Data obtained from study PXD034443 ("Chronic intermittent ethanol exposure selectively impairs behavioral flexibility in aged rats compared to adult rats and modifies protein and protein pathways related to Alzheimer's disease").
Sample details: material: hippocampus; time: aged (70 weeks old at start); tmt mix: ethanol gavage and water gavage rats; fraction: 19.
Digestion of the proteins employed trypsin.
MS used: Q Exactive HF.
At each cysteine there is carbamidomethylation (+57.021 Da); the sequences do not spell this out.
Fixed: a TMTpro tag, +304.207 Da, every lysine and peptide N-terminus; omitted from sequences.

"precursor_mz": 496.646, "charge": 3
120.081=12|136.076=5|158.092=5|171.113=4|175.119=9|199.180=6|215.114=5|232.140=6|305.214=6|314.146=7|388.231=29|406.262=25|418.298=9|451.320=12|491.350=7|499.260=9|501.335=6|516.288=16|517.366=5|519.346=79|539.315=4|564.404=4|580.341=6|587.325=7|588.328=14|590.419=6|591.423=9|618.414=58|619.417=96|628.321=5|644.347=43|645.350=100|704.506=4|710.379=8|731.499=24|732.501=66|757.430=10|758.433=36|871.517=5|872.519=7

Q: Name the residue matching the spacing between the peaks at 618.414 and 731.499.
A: The difference is 113.085, which corresponds to leucine or isoleucine (L/I), residue mass 113.084.

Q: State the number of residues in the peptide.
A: It has 12 residues.

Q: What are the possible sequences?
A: TLVLIGAQGVGR, probability 0.99

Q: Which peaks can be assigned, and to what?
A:
ion	m/z
y1-NH3	158.092
internal IG	171.113
y1	175.119
y2-NH3	215.114
y2	232.140
whole tag	305.214
internal GAQG	314.146
y4	388.231
b1	406.262
a2	491.350
y5-NH3	499.260
b2-H2O	501.335
y5	516.288
b2	519.346
y6	587.325
a3	590.419
b3	618.414
y7	644.347
b4	731.499
y8	757.430